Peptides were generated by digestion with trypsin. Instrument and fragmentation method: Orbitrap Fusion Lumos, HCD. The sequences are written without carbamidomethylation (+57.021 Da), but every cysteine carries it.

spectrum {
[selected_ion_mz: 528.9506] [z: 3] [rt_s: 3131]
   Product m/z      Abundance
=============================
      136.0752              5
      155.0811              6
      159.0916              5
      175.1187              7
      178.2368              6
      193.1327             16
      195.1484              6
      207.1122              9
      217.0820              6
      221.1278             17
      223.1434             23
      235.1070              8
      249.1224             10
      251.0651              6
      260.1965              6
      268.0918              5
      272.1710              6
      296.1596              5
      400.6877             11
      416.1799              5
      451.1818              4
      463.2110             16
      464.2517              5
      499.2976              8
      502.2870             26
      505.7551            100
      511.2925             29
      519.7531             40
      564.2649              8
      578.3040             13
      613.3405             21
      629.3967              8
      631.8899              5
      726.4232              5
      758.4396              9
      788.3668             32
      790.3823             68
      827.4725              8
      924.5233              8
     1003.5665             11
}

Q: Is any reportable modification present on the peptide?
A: No modification to report.

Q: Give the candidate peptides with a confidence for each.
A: FSSEIPPTLNNLPR
Confidence: confident, 99%
Lower-ranked matches: none

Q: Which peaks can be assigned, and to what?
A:
ion	m/z
y1	175.1187
y3²⁺	193.1327
a2	207.1122
b2	235.1070
y2	272.1710
PPT internal	296.1596
b4	451.1818
y4	499.2976
y9-H2O²⁺	502.2870
y9²⁺	511.2925
b5	564.2649
y5	613.3405
y6	726.4232
y7	827.4725
y8	924.5233
y9-H2O	1003.5665

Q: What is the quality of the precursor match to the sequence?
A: The calculated m/z is 528.9509, so the error is -0.5 ppm.

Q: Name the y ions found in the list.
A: y1, y2, y3, y4, y5, y6, y7, y8 and y9.

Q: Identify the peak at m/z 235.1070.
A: Peak m/z 235.1070 -> b2: the first 2 residues (FS), charge 1+.

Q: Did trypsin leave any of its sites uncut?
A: No site was missed.